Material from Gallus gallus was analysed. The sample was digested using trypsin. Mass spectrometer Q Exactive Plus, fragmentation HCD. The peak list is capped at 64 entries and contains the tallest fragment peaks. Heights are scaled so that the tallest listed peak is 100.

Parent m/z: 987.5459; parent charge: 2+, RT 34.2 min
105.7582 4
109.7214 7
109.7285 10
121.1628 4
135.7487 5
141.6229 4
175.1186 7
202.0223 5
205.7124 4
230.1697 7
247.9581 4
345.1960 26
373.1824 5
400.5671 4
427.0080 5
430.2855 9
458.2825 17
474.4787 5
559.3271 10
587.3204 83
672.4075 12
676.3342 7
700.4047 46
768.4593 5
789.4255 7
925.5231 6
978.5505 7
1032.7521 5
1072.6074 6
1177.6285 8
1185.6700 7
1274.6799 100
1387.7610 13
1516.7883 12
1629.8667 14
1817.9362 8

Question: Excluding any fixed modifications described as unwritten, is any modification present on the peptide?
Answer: Yes. On the peptide: a TMT 6/10/11-plex tag on the N-terminus.

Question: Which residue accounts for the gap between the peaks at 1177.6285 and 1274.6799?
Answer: Spacing 97.0514 -> proline (P), residue mass 97.0528.

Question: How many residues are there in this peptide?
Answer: 18 residues.

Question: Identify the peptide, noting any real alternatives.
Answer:
- (+229.16)-DIELPGAFILGAGAASSR [very high]

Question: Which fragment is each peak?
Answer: y14 1274.6799, b3 587.3204, b4 700.4047, b1 345.1960, b2 458.2825, y17 1629.8667, y15 1387.7610, y16 1516.7883, a4 672.4075, a3 559.3271, a2 430.2855, y13 1177.6285, b9 1185.6700, y1 175.1186, tag ion 230.1697, y8 676.3342, parent-H2O(2+) 978.5505, y9 789.4255, b7 925.5231

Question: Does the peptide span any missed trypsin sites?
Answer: No site was missed.

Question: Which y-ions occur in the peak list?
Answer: y1, y8, y9, y13, y14, y15, y16 and y17.

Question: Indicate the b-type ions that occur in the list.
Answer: b1, b2, b3, b4, b7 and b9.

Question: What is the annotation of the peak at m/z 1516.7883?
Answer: What appears at m/z 1516.7883 is y16, namely the last 16 residues (ELPGAFILGAGAASSR), charge 1+.